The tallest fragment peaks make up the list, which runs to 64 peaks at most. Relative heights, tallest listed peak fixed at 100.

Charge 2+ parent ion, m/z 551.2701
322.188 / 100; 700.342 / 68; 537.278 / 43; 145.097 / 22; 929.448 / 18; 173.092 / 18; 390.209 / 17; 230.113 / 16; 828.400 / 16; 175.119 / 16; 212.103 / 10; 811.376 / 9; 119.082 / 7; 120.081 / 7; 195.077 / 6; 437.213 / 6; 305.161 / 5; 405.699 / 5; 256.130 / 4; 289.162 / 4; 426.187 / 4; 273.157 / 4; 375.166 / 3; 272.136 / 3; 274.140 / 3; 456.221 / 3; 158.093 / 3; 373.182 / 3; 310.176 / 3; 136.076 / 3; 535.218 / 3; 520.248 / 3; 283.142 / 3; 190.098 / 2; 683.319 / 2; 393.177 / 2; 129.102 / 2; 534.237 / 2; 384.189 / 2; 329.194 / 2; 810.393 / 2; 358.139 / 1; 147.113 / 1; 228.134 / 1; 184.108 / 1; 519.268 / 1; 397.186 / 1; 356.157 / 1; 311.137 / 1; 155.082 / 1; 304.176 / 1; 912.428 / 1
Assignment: TATQYFTNR
Match confidence: 0.99
Chemical formula: C48H72N14O16; Monoisotopic mass: 1100.5251 Da; Cleavages seen: 7 of 8; Taxon: Homo sapiens; Neutral mass: 1100.526 Da; Residues whose order the peaks leave open: T1-A2
Identified fragments:
175.119 y1+
289.162 y2+
390.209 y3+
537.278 y4+
700.342 y5+
828.400 y6+
929.448 y7+
173.092 b2+
274.140 b3+
158.093 y1-NH3+
272.136 y2-NH3+
373.182 y3-NH3+
519.268 y4-H2O+
520.248 y4-NH3+
683.319 y5-NH3+
810.393 y6-H2O+
811.376 y6-NH3+
405.699 y6-H2O++
912.428 y7-NH3+
456.221 y7-H2O++
155.082 b2-H2O+
256.130 b3-H2O+
384.189 b4-H2O+
145.097 a2+
212.103 TQ-H2O internal
230.113 TQ internal
283.142 YF-CO internal
311.137 YF internal
375.166 TQY-H2O internal
393.177 TQY internal
120.081 immonium F
136.076 immonium Y

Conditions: Source organism: Homo sapiens. Ion dissociation was performed by HCD.